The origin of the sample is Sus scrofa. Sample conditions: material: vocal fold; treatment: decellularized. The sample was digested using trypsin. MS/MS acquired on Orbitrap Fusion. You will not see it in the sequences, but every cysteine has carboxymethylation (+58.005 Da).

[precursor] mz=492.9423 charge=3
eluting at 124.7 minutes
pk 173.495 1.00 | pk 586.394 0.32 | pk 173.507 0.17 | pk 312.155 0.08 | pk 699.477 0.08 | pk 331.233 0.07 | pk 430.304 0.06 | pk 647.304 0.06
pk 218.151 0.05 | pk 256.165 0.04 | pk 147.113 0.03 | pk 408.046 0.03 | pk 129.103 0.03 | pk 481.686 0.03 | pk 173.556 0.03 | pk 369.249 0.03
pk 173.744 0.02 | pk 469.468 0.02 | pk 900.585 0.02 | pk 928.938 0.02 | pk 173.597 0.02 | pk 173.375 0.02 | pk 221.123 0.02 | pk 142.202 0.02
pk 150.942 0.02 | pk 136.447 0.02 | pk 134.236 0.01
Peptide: FTSPVDMLGVVLAK
Match probability: 0.99
Competing matches: n/a
PTMs: none
Monoisotopic mass: 1475.8058 Da
Mass error: -0.5 ppm
Precursor neutral mass: 1475.805 Da
Interpreted peaks:
pk 173.495 1.00 [?] | pk 586.394 0.32 [y(6)] | pk 173.507 0.17 [?] | pk 312.155 0.08 [int(PVD)] | pk 699.477 0.08 [y(7)] | pk 331.233 0.07 [y(3)] | pk 430.304 0.06 [y(4)] | pk 647.304 0.06 [b(6)]
pk 218.151 0.05 [y(2)] | pk 256.165 0.04 [int(GVV)] | pk 147.113 0.03 [y(1)] | pk 408.046 0.03 [?] | pk 129.103 0.03 [y(1)-H2O] | pk 481.686 0.03 [?] | pk 173.556 0.03 [?] | pk 369.249 0.03 [int(LGVV)]
pk 173.744 0.02 [?] | pk 469.468 0.02 [?] | pk 900.585 0.02 [?] | pk 928.938 0.02 [?] | pk 173.597 0.02 [?] | pk 173.375 0.02 [?] | pk 221.123 0.02 [?] | pk 142.202 0.02 [?]
pk 150.942 0.02 [?] | pk 136.447 0.02 [?] | pk 134.236 0.01 [?]